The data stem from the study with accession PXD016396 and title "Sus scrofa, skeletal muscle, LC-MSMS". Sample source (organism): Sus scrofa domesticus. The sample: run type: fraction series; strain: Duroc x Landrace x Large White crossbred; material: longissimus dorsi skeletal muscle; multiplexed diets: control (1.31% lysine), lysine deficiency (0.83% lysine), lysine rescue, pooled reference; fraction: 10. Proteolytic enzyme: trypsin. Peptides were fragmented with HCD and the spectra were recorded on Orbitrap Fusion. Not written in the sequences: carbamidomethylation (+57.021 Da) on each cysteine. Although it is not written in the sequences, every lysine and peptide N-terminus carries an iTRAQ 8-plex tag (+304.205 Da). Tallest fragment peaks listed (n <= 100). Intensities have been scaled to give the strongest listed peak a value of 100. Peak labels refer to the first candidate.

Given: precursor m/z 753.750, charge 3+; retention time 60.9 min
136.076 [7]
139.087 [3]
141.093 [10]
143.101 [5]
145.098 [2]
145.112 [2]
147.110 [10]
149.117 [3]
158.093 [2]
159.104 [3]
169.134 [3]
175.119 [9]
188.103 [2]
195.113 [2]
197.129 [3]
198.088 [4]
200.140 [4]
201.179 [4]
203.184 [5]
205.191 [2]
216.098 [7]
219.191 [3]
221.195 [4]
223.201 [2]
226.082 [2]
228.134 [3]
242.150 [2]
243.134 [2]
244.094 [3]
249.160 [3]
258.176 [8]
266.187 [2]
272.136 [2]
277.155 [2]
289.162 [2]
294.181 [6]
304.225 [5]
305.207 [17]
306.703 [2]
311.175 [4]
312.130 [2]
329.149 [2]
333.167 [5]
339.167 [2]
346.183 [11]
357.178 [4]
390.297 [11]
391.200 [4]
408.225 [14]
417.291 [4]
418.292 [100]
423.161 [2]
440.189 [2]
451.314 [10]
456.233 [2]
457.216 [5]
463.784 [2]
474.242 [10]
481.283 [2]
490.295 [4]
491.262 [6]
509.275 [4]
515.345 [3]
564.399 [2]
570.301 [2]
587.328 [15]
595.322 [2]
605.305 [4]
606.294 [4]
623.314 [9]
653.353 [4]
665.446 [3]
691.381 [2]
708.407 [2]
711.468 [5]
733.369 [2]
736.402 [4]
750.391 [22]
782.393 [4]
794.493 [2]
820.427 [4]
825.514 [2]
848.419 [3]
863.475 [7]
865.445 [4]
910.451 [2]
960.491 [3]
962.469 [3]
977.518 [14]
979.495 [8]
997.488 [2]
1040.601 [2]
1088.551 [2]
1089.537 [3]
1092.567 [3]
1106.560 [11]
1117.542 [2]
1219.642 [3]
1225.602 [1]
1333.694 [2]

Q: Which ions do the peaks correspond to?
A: 136.076 = immonium Y, 158.093 = y1-NH3, 169.134 = internal PV-CO, 175.119 = y1, 188.103 = internal NT-CO, 195.113 = internal PP, 197.129 = internal PV, 198.088 = internal NT-H2O, 200.140 = internal NL-CO, 216.098 = internal NT, 226.082 = internal EN-H2O, 228.134 = internal NL, 242.150 = internal LQ, 243.134 = internal LE, 244.094 = internal EN, 249.160 = internal LY-CO, 272.136 = y2-NH3, 277.155 = internal LY, 289.162 = y2, 294.181 = internal PPV, 339.167 = internal NLE-H2O, 346.183 = y3, 357.178 = internal NLE, 391.200 = internal NLY, 408.225 = internal PPVN, 418.292 = b1, 456.233 = y4-H2O, 457.216 = y4-NH3, 474.242 = y4, 509.275 = internal PPVNT, 515.345 = b2, 570.301 = y5-NH3, 587.328 = y5, 623.314 = internal PPVNTN, 711.468 = b4, 733.369 = y6-NH3, 750.391 = y6, 825.514 = b5, 863.475 = y7, 960.491 = y8-NH3, 977.518 = y8, 1040.601 = b7, 1088.551 = y9-H2O, 1089.537 = y9-NH3, 1106.560 = y9, 1219.642 = y10, 1333.694 = y11

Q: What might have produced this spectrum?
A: IPPVNTNLENLYLQGNR (prob. 99%)

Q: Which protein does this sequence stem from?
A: Fibromodulin (A0A480MI09), residues 308 to 324 (other genes whose proteins hold it: 1).

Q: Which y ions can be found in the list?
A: y1, y2, y3, y4, y5, y6, y7, y8, y9, y10 and y11.

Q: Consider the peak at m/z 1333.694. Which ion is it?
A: m/z 1333.694 is due to y11, that is, the last 11 residues (NLENLYLQGNR), charge 1+.

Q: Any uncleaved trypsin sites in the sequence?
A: Zero.